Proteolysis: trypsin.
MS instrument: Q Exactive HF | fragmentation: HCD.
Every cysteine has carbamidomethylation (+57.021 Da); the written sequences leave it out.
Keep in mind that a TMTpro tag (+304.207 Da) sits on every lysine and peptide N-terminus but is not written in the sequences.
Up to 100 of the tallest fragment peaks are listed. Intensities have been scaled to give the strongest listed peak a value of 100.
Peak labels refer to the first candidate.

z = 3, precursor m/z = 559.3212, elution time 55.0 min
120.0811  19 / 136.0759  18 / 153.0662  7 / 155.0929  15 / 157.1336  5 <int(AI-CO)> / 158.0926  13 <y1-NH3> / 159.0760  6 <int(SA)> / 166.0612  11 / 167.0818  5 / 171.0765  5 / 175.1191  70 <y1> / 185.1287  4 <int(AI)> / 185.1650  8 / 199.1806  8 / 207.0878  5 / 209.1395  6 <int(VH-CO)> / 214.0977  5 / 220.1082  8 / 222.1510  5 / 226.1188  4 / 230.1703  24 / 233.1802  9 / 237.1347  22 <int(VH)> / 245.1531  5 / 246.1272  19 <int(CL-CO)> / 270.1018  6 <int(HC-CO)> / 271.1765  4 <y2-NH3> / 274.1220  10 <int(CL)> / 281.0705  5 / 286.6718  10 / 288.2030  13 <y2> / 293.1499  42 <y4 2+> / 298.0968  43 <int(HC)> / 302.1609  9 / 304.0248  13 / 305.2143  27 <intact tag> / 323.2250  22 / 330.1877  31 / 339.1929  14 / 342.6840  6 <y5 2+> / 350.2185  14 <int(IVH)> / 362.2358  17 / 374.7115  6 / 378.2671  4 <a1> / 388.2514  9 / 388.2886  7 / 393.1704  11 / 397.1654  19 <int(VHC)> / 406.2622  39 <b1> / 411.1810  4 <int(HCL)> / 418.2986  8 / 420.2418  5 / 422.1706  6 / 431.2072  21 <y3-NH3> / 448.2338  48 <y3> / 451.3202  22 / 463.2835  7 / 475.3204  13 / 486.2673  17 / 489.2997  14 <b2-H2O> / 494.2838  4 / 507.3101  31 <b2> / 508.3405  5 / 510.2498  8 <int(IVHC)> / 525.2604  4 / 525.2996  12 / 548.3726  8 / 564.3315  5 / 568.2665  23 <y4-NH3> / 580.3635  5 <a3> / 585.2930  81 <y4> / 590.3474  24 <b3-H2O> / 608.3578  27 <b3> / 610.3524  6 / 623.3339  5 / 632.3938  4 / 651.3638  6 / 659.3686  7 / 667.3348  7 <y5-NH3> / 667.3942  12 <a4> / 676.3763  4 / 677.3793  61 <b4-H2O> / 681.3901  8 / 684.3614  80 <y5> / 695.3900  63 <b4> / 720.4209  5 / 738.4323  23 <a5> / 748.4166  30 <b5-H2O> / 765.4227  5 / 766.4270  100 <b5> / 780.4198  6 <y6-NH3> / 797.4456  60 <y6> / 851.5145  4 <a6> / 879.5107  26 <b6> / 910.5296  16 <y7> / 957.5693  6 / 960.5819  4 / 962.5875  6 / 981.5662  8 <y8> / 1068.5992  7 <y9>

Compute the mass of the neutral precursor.
Neutral mass: 1674.942 Da; formula: (m/z − 1.00728) × 3.

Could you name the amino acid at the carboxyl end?
R, that is, arginine.

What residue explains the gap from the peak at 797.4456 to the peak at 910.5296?
Measured gap 113.0840 versus residue mass 113.0841: a match to leucine or isoleucine (L/I).

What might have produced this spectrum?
{"TTTSAIIVHCLR": 0.99}

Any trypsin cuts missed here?
No, none.

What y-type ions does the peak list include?
y1, y2, y3, y4, y5, y6, y7, y8 and y9.

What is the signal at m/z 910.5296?
Identity of m/z 910.5296: y7 - the last 7 residues (IIVHCLR), charge 1+.